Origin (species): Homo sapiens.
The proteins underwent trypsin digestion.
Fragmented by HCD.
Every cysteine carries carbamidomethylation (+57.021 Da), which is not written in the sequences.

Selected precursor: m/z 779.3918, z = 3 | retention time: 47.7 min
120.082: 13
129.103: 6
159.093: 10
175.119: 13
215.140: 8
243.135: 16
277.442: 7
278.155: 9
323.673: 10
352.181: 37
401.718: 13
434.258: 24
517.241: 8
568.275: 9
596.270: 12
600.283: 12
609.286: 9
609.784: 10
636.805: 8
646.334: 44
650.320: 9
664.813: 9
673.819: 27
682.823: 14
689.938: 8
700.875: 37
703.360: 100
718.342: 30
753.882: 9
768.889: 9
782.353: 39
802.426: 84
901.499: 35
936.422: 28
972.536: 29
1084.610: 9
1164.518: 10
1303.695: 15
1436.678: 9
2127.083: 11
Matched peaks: 175.119 [y1]; 434.258 [y3]; 646.334 [y5]; 323.673 [y5++]; 703.360 [y6]; 352.181 [y6++]; 802.426 [y7]; 401.718 [y7++]; 901.499 [y8]; 972.536 [y9]; 1303.695 [y12]; 700.875 [y13++]; 243.135 [b2]; 596.270 [b5]; 782.353 [b6]; 936.422 [b8]; 517.241 [b9++]; 609.286 [b11++]; 682.823 [b12++]; 718.342 [b13++]; 600.283 [b11-H2O++]; 673.819 [b12-H2O++]; 215.140 [a2]; 568.275 [a5]; 120.082 [imm. F]; 159.093 [imm. W]; 609.784 [b11++ 13C]
Suggested sequence: IETDHWPGPPSFAVVGPDMKR - 0.99
Theoretical neutral mass: 2335.1419 Da; Intensity explained: 86%; Cleavages seen: 13 of 20; Precursor neutral mass: 2335.154 Da